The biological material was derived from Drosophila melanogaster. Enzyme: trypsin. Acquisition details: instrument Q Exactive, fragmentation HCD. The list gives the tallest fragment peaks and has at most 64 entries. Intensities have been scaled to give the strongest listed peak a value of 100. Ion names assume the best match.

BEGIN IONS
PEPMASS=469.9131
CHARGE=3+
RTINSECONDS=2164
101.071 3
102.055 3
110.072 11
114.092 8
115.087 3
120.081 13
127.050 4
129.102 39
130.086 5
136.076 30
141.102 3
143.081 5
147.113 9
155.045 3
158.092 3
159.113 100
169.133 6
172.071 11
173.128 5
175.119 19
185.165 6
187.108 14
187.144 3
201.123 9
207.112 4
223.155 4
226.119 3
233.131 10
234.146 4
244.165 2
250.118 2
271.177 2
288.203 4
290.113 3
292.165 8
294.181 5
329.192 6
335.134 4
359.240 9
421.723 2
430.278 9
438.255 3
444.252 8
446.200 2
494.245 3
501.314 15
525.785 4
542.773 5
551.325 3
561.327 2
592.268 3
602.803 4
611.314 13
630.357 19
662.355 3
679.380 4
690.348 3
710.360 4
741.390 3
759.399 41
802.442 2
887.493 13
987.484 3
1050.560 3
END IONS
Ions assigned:
102.055  immonium E
115.087  internal AA-CO
136.076  immonium Y
143.081  internal AA
158.092  y1-NH3+
159.113  a2+
172.071  internal GN
175.119  y1+
187.108  b2+
226.119  b3-H2O+
271.177  y2-NH3+
288.203  y2+
292.165  internal YK
335.134  internal GNY
359.240  y3+
430.278  y4+
444.252  y8++
501.314  y5+
525.785  y9++
602.803  y11-NH3++
611.314  y11++
630.357  y6+
741.390  y7-H2O+
759.399  y7+
887.493  y8+
1050.560  y9+
Top hit: SVGNYKEEAAALR
Estimated confidence: 0.99
Next best: none close
PTMs: none
Elemental formula: C60H98N18O21
Mass error: +1.5 ppm
Intensity explained: 62%
Bonds covered: 10 of 12
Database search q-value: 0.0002
Taxon: Drosophila melanogaster
Neutral mass: 1406.717 Da